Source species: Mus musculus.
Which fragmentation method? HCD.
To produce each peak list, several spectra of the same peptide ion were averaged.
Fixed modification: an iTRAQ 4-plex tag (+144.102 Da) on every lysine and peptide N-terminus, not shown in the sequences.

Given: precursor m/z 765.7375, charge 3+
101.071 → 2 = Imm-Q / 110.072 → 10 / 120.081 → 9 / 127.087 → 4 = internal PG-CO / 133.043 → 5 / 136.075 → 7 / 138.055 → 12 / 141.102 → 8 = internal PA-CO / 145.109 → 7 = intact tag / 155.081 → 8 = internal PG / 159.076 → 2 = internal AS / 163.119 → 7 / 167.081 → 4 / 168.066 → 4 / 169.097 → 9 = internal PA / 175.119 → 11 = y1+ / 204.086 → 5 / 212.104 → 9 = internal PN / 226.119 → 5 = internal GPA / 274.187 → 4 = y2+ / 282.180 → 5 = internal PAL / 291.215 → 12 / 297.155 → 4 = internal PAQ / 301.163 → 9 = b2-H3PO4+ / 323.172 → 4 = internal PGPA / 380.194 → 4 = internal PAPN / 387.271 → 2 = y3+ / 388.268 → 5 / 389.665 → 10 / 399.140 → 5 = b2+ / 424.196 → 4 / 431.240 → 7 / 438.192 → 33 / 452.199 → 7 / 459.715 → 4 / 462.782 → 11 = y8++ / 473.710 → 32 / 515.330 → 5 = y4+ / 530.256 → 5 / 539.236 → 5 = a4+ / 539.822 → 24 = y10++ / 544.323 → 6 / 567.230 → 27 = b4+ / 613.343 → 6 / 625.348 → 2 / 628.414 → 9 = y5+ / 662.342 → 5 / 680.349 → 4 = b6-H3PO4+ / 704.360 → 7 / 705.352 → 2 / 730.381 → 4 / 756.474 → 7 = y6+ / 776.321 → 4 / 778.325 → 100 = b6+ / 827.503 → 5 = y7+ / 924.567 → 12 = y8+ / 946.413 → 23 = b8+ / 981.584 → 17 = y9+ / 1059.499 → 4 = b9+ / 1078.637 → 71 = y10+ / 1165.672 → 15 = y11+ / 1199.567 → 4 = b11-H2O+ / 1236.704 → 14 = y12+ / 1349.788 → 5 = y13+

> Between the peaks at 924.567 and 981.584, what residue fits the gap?
The two peaks differ by 57.017; this matches glycine (G), residue mass 57.021.

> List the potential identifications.
1. SS(ph)PAPNPALASPGPAQLQLVR (90%)
2. S(ph)SPAPNPALASPGPAQLQLVR (10%)
Positional isomers that this scan does not fully resolve.

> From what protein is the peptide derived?
KN motif and ankyrin repeat domain-containing protein 3 (Kank3, Q9Z1P7), residues 166 to 186.

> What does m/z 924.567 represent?
Identity of m/z 924.567: y8+ - the last 8 residues (PAQLQLVR), charge 1+.

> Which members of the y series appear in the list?
y1, y2, y3, y4, y5, y6, y7, y8, y9, y10, y11, y12 and y13.

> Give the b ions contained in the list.
b2, b4, b6, b8 and b9.